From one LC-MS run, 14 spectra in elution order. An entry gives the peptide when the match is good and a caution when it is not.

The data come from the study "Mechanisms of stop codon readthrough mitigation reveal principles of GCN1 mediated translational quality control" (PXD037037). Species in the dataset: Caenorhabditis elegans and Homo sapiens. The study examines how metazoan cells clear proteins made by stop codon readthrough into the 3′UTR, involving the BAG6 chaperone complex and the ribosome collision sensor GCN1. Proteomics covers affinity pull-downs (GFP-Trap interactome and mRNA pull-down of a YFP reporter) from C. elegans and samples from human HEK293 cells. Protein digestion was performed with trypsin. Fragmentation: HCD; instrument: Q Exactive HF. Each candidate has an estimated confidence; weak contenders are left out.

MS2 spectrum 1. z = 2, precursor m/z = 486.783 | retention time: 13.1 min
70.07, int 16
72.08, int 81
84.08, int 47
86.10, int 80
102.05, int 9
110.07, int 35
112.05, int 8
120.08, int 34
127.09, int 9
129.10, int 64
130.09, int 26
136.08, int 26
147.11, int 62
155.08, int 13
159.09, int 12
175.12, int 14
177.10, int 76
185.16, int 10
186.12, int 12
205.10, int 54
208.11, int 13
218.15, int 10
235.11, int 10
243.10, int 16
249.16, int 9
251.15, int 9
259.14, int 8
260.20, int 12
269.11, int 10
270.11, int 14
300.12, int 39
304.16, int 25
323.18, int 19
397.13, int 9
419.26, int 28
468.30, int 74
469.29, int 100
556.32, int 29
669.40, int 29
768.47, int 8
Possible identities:
1. GFVLHK[Carbamidomethyl]SK - 0.75
Peak labels: 72.08 = imm. V, 84.08 = imm. K-NH3, 86.10 = imm. L/I, 110.07 = imm. H, 120.08 = imm. F, 129.10 = y(1)-H2O, 130.09 = y(1)-NH3, 147.11 = y(1), 177.10 = a(2), 205.10 = b(2), 251.15 = internal-LH, 304.16 = b(3), 323.18 = internal-HK[Carbamidomethyl], 419.26 = y(3), 556.32 = y(4), 669.40 = y(5), 768.47 = y(6)

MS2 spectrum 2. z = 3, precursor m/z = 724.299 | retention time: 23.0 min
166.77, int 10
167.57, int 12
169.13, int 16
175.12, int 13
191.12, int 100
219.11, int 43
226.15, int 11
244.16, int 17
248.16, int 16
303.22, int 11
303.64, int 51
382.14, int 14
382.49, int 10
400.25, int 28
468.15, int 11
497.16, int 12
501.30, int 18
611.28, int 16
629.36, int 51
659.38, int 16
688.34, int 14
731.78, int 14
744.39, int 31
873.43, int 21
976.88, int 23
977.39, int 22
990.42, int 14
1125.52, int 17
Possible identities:
1. FASDDEHDEHDEN[Deamidated]GATGPVK - 0.90
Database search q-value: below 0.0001
Species: Homo sapiens
Peak labels: 191.12 = a(2), 219.11 = b(2), 382.14 = internal-DEH, 400.25 = y(4), 497.16 = internal-DDEH, 501.30 = y(5), 629.36 = y(7), 744.39 = y(8), 873.43 = y(9), 976.88 = y(18)++, 1125.52 = y(11)

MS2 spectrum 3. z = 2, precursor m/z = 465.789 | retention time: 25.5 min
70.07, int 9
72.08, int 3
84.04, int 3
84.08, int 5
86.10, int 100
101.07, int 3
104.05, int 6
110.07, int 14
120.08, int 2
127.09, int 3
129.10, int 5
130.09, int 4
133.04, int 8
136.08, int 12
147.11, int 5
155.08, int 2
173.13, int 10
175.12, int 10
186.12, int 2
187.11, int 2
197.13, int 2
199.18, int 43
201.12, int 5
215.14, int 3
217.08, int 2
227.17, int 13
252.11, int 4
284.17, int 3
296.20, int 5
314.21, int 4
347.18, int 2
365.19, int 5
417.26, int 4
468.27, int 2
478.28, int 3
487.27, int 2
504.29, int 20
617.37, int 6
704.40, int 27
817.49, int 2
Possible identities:
1. LLSISGK[Carbamidomethyl]R - 0.75
Peak labels: 86.10 = imm. L/I, 173.13 = internal-LS-CO, 175.12 = y(1), 199.18 = a(2), 201.12 = internal-LS, 227.17 = b(2), 296.20 = b(3)-H2O, 314.21 = b(3), 417.26 = y(3), 487.27 = y(4)-NH3, 504.29 = y(4), 617.37 = y(5), 704.40 = y(6), 817.49 = y(7)

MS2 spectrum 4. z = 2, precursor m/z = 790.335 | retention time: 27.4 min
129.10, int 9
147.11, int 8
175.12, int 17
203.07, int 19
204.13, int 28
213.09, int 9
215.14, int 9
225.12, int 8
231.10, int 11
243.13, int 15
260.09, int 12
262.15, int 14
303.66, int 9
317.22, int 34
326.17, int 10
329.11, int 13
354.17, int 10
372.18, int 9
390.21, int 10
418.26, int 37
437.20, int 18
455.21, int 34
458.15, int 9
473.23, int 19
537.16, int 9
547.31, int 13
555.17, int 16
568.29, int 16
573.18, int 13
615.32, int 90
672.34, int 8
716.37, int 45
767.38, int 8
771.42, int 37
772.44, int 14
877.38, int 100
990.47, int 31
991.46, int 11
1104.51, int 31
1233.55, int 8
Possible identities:
1. SDGSEN[Deamidated]LC[Carbamidomethyl]TPQQSR - 0.25
2. SDGSENLC[Carbamidomethyl]TPQ[Deamidated]QSR - 0.10
Peak labels (best match): 175.12 = y(1), 203.07 = b(2), 260.09 = b(3), 262.15 = y(2), 329.11 = b(4)-H2O, 390.21 = y(3), 458.15 = b(5)-H2O, 573.18 = b(6)-H2O, 615.32 = y(5), 716.37 = y(6), 1104.51 = y(9), 1233.55 = y(10)

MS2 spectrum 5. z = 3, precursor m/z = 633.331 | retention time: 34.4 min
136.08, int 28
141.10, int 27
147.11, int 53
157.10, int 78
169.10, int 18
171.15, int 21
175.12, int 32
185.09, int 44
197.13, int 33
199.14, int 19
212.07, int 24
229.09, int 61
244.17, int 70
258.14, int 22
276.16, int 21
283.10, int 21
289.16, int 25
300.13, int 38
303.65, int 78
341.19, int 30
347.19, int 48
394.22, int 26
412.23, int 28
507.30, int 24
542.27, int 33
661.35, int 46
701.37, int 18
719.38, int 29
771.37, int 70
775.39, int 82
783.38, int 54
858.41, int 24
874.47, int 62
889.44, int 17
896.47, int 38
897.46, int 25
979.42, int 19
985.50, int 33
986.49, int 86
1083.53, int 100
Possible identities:
1. K[Carbamidomethyl]AHLM[Oxidation]EIQVNGGTVAEK - 0.60
2. [Carbamidomethyl]-KAHLM[Oxidation]EIQVNGGTVAEK - 0.10
3. KAH[Carbamidomethyl]LM[Oxidation]EIQVNGGTVAEK - 0.05
Peak labels (best match): 147.11 = y(1), 229.09 = internal-NGG, 258.14 = y(2)-H2O, 276.16 = y(2), 347.19 = y(3), 394.22 = b(3), 507.30 = b(4), 661.35 = y(7), 775.39 = y(8), 783.38 = b(6), 874.47 = y(9), 896.47 = b(7), 985.50 = y(10)-NH3

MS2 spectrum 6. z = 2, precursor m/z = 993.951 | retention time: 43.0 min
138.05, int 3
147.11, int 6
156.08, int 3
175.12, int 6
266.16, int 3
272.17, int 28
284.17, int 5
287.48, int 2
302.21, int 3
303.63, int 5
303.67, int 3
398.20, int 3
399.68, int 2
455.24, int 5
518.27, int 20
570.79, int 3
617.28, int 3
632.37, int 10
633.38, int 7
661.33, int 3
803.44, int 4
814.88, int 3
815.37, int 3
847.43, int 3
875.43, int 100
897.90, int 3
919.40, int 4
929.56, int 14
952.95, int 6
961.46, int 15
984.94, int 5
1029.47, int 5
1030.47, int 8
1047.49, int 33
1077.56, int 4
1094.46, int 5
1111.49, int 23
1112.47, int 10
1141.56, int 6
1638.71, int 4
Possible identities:
1. LEDFRVDPPM[Oxidation]GEEGNHK with an M+1 precursor - 0.90
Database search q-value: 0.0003
Species: Homo sapiens
Peak labels: 147.11 = y(1), 266.16 = y(2)-H2O, 284.17 = y(2), 455.24 = y(4), 518.27 = internal-DFRV, 661.33 = b(5), 814.88 = y(14)++, 815.37 = y(14)++ 13C, 847.43 = a(7), 875.43 = b(7), 961.46 = precursor-CH4SO++, 984.94 = precursor-NH3++, 1047.49 = y(10)-CH4SO, 1094.46 = y(10)-NH3, 1111.49 = y(10)

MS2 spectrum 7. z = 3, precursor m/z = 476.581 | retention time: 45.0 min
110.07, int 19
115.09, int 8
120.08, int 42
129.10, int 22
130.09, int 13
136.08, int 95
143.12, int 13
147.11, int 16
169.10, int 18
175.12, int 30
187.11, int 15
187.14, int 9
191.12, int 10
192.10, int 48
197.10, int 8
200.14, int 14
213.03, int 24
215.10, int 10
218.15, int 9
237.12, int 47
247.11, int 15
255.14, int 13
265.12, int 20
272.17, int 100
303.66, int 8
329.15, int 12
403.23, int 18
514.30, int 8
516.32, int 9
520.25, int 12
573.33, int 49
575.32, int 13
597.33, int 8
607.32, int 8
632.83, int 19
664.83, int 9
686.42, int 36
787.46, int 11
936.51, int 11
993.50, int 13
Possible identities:
1. VN[Deamidated]GRPLEM[Oxidation]IEPR - 0.40
Peak labels: 175.12 = y(1), 187.11 = a(2), 215.10 = b(2), 255.14 = y(2)-NH3, 272.17 = y(2), 514.30 = y(4), 575.32 = y(10)-CH4SO++, 597.33 = y(5)-CH4SO, 607.32 = y(10)++, 632.83 = y(11)-CH4SO++, 664.83 = y(11)++, 936.51 = y(8)-CH4SO

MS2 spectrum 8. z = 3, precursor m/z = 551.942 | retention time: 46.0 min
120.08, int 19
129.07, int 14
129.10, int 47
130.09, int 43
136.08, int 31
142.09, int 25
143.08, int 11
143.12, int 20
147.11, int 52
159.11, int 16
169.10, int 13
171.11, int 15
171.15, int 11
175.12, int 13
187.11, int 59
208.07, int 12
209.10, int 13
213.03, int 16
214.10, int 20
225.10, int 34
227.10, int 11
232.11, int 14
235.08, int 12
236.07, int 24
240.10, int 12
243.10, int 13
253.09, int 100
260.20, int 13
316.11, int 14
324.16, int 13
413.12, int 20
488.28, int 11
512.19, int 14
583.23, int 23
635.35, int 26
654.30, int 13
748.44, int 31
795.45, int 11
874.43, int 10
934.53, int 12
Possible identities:
1. DHC[Carbamidomethyl]VAHK[Carboxymethyl]LFNNLK - 0.75
Peak labels: 120.08 = imm. F, 129.10 = y(1)-H2O, 130.09 = y(1)-NH3, 143.12 = internal-VA-CO, 147.11 = y(1), 171.11 = internal-VA, 209.10 = internal-AH, 225.10 = a(2), 235.08 = b(2)-H2O, 253.09 = b(2), 260.20 = y(2), 324.16 = internal-HK[Carboxymethyl], 413.12 = b(3), 488.28 = y(4), 512.19 = b(4), 583.23 = b(5), 635.35 = y(5), 748.44 = y(6), 934.53 = y(7)

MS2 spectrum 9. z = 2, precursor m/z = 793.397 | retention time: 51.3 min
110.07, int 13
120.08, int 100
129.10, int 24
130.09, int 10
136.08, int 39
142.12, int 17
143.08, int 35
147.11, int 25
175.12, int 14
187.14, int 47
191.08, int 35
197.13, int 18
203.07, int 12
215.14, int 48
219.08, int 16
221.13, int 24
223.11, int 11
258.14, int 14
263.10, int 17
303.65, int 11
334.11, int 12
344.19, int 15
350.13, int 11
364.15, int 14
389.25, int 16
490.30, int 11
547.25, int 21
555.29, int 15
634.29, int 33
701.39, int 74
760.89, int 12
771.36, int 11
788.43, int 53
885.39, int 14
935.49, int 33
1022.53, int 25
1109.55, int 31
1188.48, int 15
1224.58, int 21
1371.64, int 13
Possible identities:
1. LTFDSSFSPNTGK[Carbamidomethyl]K - 0.75
Peak labels: 120.08 = imm. F, 129.10 = y(1)-H2O, 130.09 = y(1)-NH3, 147.11 = y(1), 187.14 = a(2), 197.13 = b(2)-H2O, 203.07 = internal-DS, 215.14 = b(2), 263.10 = internal-FD, 344.19 = b(3)-H2O, 350.13 = internal-FDS, 364.15 = internal-TFD, 389.25 = y(3), 490.30 = y(4), 555.29 = y(10)++, 701.39 = y(6), 788.43 = y(7), 885.39 = b(8), 935.49 = y(8), 1022.53 = y(9), 1109.55 = y(10), 1224.58 = y(11), 1371.64 = y(12)

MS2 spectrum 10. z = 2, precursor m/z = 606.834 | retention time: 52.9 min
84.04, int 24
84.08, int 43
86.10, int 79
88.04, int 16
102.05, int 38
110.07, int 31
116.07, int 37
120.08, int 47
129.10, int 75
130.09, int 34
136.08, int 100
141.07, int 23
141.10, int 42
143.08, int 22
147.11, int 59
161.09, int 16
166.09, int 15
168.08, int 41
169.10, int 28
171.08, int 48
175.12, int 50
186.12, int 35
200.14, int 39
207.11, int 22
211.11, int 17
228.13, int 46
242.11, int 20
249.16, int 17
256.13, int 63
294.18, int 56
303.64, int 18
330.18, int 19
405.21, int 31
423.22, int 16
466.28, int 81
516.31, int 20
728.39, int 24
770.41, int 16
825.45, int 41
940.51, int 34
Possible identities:
1. SK[Carbamidomethyl]GIAYIEFK - 0.60
2. [Carbamidomethyl]-SKGIAYIEFK - 0.15
Peak labels (best match): 84.04 = imm. E-H2O, 84.08 = imm. K-NH3, 86.10 = imm. L/I, 102.05 = imm. E, 120.08 = imm. F, 129.10 = y(1)-H2O, 130.09 = y(1)-NH3, 136.08 = imm. Y, 147.11 = y(1), 256.13 = b(2)-NH3, 294.18 = y(2), 330.18 = b(3), 405.21 = y(3)-H2O, 423.22 = y(3), 770.41 = y(6), 940.51 = y(8)

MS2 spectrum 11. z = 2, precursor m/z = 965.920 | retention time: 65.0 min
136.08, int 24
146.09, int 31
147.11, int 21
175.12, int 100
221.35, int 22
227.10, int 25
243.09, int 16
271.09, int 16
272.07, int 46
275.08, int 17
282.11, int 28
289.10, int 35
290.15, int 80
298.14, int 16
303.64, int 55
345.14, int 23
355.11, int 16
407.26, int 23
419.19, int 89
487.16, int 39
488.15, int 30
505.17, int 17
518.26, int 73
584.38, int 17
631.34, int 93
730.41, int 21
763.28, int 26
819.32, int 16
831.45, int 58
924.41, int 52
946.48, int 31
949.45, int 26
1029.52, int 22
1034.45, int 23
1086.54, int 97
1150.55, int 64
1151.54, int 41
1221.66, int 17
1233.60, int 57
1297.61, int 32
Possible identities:
1. QC[Carbamidomethyl]TDQFGM[Oxidation]DTVLVEDR with an M+1 precursor - 0.99
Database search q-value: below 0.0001
Species: Homo sapiens
Peak labels: 175.12 = y(1), 271.09 = b(2)-H2O, 272.07 = b(2)-NH3, 289.10 = b(2), 290.15 = y(2), 345.14 = internal-TDQ, 419.19 = y(3), 487.16 = b(4)-H2O, 488.15 = b(4)-NH3, 505.17 = b(4), 518.26 = y(4), 631.34 = y(5), 730.41 = y(6), 763.28 = b(6)-NH3, 819.32 = b(7)-H2O, 831.45 = y(7), 946.48 = y(8), 1029.52 = y(9)-CH4SO, 1086.54 = y(10)-CH4SO, 1150.55 = y(10), 1233.60 = y(11)-CH4SO, 1297.61 = y(11)

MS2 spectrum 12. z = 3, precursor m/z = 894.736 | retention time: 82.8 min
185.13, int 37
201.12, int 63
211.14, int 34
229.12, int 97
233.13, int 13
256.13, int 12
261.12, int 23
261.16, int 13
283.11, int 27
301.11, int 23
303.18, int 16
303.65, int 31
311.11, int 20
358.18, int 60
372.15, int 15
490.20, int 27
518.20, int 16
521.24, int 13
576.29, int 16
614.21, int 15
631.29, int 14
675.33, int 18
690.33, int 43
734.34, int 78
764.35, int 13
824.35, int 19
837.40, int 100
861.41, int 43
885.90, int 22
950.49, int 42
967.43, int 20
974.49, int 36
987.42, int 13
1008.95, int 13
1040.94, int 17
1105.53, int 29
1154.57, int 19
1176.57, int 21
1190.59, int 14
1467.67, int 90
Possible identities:
1. VEYPIM[Oxidation]YSTDPEN[Ammonia-loss]GHIFNC[Carbamidomethyl]IQR - 0.35
Peak labels: 201.12 = a(2), 211.14 = internal-PI, 229.12 = b(2), 233.13 = internal-YP-CO, 261.12 = internal-YP, 283.11 = internal-M[Oxidation]Y-CO, 303.18 = y(2), 311.11 = internal-M[Oxidation]Y, 358.18 = internal-PIM[Oxidation], 518.20 = internal-PEN[Ammonia-loss]GH, 521.24 = internal-YPIM[Oxidation], 576.29 = y(4), 631.29 = internal-PEN[Ammonia-loss]GHI, 690.33 = y(5), 734.34 = y(12)++, 764.35 = y(19)+++, 837.40 = y(6), 885.90 = y(15)++, 950.49 = y(7), 967.43 = y(16)++, 1008.95 = y(17)-CH4SO++, 1040.94 = y(17)++, 1467.67 = y(12)

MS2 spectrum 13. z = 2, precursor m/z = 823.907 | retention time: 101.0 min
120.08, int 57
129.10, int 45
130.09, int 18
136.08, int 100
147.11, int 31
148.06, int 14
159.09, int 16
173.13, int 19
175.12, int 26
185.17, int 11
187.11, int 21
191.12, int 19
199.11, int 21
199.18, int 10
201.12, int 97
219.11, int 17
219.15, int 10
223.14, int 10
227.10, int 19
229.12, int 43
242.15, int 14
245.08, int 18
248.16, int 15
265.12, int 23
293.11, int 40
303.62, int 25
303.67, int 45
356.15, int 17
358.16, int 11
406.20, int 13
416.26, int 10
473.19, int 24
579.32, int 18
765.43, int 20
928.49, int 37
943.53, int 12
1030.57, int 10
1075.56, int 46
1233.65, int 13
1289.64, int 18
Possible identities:
1. DIEDVFYK[Carboxymethyl]YGAIR - 0.75
Peak labels: 120.08 = imm. F, 136.08 = imm. Y, 175.12 = y(1), 201.12 = a(2), 229.12 = b(2), 242.15 = internal-GAI, 245.08 = internal-ED, 358.16 = b(3), 416.26 = y(4), 473.19 = b(4), 579.32 = y(5), 765.43 = y(6), 928.49 = y(7), 1075.56 = y(8), 1289.64 = y(10)

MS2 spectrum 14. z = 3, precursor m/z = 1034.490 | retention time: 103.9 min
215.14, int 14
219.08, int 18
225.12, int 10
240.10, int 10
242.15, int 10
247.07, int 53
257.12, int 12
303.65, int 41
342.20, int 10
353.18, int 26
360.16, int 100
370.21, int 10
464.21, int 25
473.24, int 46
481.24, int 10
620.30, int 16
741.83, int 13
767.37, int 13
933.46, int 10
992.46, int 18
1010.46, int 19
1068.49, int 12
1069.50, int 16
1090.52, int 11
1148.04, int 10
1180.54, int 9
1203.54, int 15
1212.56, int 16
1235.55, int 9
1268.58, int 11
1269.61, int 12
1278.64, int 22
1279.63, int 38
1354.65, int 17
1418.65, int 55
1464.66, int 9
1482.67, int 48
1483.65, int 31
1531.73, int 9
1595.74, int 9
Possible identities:
1. EIQQLQDM[Oxidation]ITQNDDDVFFRELEAER with an M+3 precursor - 0.60
Peak labels: 215.14 = a(2), 225.12 = b(2)-H2O, 353.18 = b(3)-H2O, 481.24 = b(4)-H2O, 992.46 = y(16)++, 1235.55 = y(20)-NH3++, 1278.64 = y(10)-NH3